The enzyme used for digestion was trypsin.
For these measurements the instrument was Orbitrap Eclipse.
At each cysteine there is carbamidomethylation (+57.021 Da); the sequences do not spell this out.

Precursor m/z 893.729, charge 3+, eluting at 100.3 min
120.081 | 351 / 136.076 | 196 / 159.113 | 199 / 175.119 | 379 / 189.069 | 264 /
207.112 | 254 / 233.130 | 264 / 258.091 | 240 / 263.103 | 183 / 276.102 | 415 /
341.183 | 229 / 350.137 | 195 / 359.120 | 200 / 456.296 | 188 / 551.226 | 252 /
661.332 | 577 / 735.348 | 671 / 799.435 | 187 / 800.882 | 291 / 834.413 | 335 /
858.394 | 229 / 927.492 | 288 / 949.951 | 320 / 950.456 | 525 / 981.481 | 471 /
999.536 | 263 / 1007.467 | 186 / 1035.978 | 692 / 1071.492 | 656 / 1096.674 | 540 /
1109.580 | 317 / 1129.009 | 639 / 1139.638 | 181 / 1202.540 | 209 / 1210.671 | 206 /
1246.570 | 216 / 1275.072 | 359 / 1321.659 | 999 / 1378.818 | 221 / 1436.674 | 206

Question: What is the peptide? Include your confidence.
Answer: MGSFDAGDIADYDPDKFVALCSER
Reliability: secure
Not ruled out: none found

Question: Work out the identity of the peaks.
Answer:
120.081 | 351 F immonium / 136.076 | 196 Y immonium / 159.113 | 199 ? / 175.119 | 379 y1+ / 189.069 | 264 b2+ /
207.112 | 254 ? / 233.130 | 264 ? / 258.091 | 240 b3-H2O+ / 263.103 | 183 internal-FD / 276.102 | 415 b3+ /
341.183 | 229 internal-PDK / 350.137 | 195 internal-SFD / 359.120 | 200 internal-DAGD / 456.296 | 188 ? / 551.226 | 252 y4+ /
661.332 | 577 y11++ / 735.348 | 671 y6+ / 799.435 | 187 ? / 800.882 | 291 ? / 834.413 | 335 y7+ /
858.394 | 229 ? / 927.492 | 288 ? / 949.951 | 320 y16++ / 950.456 | 525 y16++ isotope / 981.481 | 471 y8+ /
999.536 | 263 ? / 1007.467 | 186 y17++ / 1035.978 | 692 y18++ / 1071.492 | 656 y19++ / 1096.674 | 540 ? /
1109.580 | 317 y9+ / 1129.009 | 639 y20++ / 1139.638 | 181 ? / 1202.540 | 209 y21++ / 1210.671 | 206 ? /
1246.570 | 216 ? / 1275.072 | 359 ? / 1321.659 | 999 y11+ / 1378.818 | 221 ? / 1436.674 | 206 y12+

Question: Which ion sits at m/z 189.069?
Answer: m/z 189.069: b2+, the first 2 residues (MG), charge 1+.

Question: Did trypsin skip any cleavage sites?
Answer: Uncut after K16; total 1.